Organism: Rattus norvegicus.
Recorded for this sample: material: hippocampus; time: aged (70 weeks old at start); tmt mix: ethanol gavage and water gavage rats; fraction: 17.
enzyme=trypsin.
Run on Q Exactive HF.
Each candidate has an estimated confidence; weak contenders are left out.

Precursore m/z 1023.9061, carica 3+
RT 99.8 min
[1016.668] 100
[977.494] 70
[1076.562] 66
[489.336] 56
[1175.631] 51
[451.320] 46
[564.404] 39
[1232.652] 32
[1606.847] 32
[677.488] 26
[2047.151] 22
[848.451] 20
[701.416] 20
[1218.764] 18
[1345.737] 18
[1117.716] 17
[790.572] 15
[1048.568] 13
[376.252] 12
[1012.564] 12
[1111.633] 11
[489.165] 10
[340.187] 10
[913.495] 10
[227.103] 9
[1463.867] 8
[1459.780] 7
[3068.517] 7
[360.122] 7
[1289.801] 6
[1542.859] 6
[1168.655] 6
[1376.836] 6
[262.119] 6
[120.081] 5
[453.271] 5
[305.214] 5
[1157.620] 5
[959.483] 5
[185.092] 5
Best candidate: (+304.21)-ALPDM(+15.99)EVVGLNFSSATTPELLLK(+304.21)
Match confidence: confident
Precursor error: -0.0 ppm; Matched intensity: 96%; Cleavages seen: 20 of 22; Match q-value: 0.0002; Residues whose order the peaks leave open: P3-D4, P18-E19
Labelled peaks:
[1016.668] 100 <y6>
[977.494] 70 <b6>
[1076.562] 66 <b7>
[489.336] 56 <b2>
[1175.631] 51 <b8>
[451.320] 46 <y1>
[564.404] 39 <y2>
[1232.652] 32 <b9>
[1606.847] 32 <b12>
[677.488] 26 <y3>
[2047.151] 22 <none>
[848.451] 20 <b5>
[701.416] 20 <b4>
[1218.764] 18 <y8>
[1345.737] 18 <b10>
[1117.716] 17 <y7>
[790.572] 15 <y4>
[1048.568] 13 <a7>
[376.252] 12 <b1>
[1012.564] 12 <b7-CH4SO>
[1111.633] 11 <y18(2+)>
[489.165] 10 <internal PDM(+15.99)E>
[340.187] 10 <internal PEL>
[913.495] 10 <b6-CH4SO>
[227.103] 9 <internal PE>
[1463.867] 8 <y11>
[1459.780] 7 <b11>
[3068.517] 7 <none>
[360.122] 7 <internal PDM(+15.99)>
[1289.801] 6 <y9>
[1542.859] 6 <b12-CH4SO>
[1168.655] 6 <b9-CH4SO>
[1376.836] 6 <y10>
[262.119] 6 <internal NF>
[120.081] 5 <imm(F)>
[453.271] 5 <internal PELL>
[305.214] 5 <whole tag>
[1157.620] 5 <b8-H2O>
[959.483] 5 <b6-H2O>
[185.092] 5 <none>